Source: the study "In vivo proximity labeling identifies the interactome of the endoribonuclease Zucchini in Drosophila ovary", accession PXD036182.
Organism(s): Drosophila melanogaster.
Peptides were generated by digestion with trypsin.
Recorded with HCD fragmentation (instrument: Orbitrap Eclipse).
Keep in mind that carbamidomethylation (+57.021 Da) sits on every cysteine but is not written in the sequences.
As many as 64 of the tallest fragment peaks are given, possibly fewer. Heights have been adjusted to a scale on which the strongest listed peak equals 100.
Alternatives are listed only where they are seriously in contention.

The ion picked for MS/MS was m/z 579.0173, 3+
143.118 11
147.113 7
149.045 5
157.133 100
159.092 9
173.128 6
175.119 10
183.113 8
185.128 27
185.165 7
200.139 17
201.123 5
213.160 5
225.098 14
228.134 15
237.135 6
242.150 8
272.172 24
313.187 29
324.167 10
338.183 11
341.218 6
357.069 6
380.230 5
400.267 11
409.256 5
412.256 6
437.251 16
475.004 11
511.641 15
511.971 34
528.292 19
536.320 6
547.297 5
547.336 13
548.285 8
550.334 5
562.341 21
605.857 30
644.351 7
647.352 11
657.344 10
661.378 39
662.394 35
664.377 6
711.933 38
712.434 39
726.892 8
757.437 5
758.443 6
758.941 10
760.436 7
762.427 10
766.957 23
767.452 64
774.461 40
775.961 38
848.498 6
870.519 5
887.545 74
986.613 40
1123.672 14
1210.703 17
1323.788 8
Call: AIQVLSHVLLNFKPR
Chance of being right: 99%
Modifications: none
Formula: C81H135N23O19
Theoretical neutral mass: 1734.0305 Da
Precursor error: -0.2 ppm
Bond coverage: 13 of 14
Residues the ladder does not order: A1-I2
Peak labels:
175.12,y1
272.17,y2
400.27,y3
547.34,y4
661.38,y5
774.46,y6
887.55,y7
986.61,y8
1123.67,y9
562.34,y9(2+)
1210.70,y10
605.86,y10(2+)
1323.79,y11
662.39,y11(2+)
711.93,y12(2+)
775.96,y13(2+)
185.13,b2
313.19,b3
412.26,b4
848.50,b8
644.35,y5-NH3
757.44,y6-NH3
870.52,y7-NH3
766.96,y13-H2O(2+)
767.45,y13-NH3(2+)
157.13,a2
173.13,int(LS-CO)
183.11,int(LS-H2O)
185.17,int(VL-CO)
200.14,int(QV-CO)
201.12,int(LS)
213.16,int(VL)
225.10,int(SH)
228.13,int(QV)
237.14,int(HV)
242.15,int(IQ)
324.17,int(SHV)
338.18,int(LSH)
341.22,int(IQV)
437.25,int(VLSH)
712.43,y12(2+) isotope